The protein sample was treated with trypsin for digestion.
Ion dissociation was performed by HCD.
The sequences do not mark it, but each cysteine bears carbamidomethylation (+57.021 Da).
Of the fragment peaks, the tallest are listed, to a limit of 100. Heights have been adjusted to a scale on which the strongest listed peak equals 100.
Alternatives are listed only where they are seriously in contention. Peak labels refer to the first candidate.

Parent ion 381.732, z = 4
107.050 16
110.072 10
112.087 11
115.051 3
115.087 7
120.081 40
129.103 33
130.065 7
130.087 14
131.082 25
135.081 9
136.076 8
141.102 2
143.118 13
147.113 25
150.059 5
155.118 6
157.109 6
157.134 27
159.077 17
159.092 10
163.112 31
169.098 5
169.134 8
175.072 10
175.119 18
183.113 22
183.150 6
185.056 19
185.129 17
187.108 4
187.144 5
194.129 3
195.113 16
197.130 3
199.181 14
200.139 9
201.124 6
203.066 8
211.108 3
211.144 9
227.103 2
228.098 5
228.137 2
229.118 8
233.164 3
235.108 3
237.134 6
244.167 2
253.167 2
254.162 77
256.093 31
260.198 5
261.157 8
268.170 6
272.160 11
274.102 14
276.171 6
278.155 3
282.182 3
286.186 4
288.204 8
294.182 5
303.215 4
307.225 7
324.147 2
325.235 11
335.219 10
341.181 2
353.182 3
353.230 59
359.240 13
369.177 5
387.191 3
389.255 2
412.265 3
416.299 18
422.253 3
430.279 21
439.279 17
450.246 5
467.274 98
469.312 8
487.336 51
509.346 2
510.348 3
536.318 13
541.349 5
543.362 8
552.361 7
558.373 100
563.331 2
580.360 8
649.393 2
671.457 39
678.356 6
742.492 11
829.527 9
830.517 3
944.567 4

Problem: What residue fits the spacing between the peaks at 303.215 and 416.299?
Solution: Taking the difference yields 113.084, in agreement with leucine or isoleucine (L/I), residue mass 113.084.

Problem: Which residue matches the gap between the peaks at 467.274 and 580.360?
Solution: Taking the difference yields 113.086, in agreement with leucine or isoleucine (L/I), residue mass 113.084.

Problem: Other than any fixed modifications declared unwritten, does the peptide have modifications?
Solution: None to report.

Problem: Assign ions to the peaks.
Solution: 558.373 = y_5; 467.274 = b_4; 254.162 = b_2; 353.230 = b_3; 487.336 = y_4; 671.457 = y_6; 129.103 = y_1-H2O; 256.093 = internal-DSA-H2O; 157.134 = internal-AL-CO; 147.113 = y_1; 131.082 = internal-SA-CO; 185.056 = internal-DS-H2O; 416.299 = y_3; 185.129 = internal-AL; 439.279 = a_4; 159.077 = internal-SA; 274.102 = internal-DSA; 130.087 = y_1-NH3; 325.235 = a_3; 112.087 = Imm-R-NH3; 742.492 = y_7; 272.160 = internal-SAL; 175.072 = internal-DS-CO; 335.219 = b_3-H2O; 200.139 = y_3-NH3^2; 829.527 = y_8; 229.118 = internal-LD; 203.066 = internal-DS; 169.134 = internal-PV-CO; 580.360 = b_5; 552.361 = a_5; 201.124 = internal-LD-CO; 678.356 = b_6-NH3; 237.134 = b_2-NH3; 450.246 = b_4-NH3; 541.349 = y_5-NH3; 303.215 = y_2; 286.186 = y_2-NH3; 197.130 = internal-PV; 412.265 = internal-AALR; 387.191 = internal-LDSA; 228.137 = internal-NL; 563.331 = b_5-NH3

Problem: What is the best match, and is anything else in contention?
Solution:
1. RPVNLDSALAALRK 99%

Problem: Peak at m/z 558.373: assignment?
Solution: The peak at m/z 558.373 comes from y_5, that is, the last 5 residues (AALRK), charge 1+.

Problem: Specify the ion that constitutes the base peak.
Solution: The annotation at m/z 558.373 is y_5, which stands for the last 5 residues (AALRK), charge 1+.

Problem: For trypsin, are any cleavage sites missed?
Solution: The enzyme failed to cut after R13, giving a count of 1.

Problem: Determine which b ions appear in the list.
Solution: b2, b3, b4 and b5.